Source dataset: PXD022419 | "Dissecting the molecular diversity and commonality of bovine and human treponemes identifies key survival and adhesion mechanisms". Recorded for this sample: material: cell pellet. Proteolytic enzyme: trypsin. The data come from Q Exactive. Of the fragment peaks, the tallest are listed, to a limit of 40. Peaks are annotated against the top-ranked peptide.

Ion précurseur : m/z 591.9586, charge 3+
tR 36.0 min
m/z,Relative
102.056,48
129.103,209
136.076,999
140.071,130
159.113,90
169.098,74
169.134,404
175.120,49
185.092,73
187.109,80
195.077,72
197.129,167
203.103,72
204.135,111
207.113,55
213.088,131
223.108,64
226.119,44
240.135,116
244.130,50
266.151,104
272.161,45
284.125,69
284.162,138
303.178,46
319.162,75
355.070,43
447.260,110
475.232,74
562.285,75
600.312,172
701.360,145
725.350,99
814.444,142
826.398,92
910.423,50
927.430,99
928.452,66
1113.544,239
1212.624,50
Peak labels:
| m/z | ion |
|---|---|
| 204.135 | y2 +GK |
| 319.162 | y3 +D |
| 447.260 | y4 +K |
| 562.285 | y5 +D |
| 725.350 | y6 +Y |
| 826.398 | y7 +T |
| 1113.544 | y10 +SVT |
| 1212.624 | y11 +V |
| 129.103 | y1-H2O |
| 187.109 | y2-NH3 |
| 910.423 | y8-NH3 |
| 213.088 | b2-H2O |
| 284.125 | b3-H2O |
| 102.056 | a1 |
| 203.103 | a2 |
| 169.134 | PV-CO internal |
| 197.129 | PV internal |
| 244.130 | DK internal |
| 266.151 | PVS-H2O internal |
| 284.162 | PVS internal |
| 136.076 | imm. Y |
Possible peptides: {"ETAYPVSVTTYDKDGK": "99%"}
Modified residues: none
Chemical formula: C78H120N18O29
Theoretical neutral mass: 1772.8469 Da
Error: +4.0 ppm
Explained intensity: 68%
Protein match: Fe/B12 periplasmic-binding domain-containing protein (HMPREF9195_02065, A0AA87NKJ2)
Residues: 20-35
Observed mass: 1772.854 Da
Order not fixed by the main ion series: E1-P5, S7-T9, G15-K16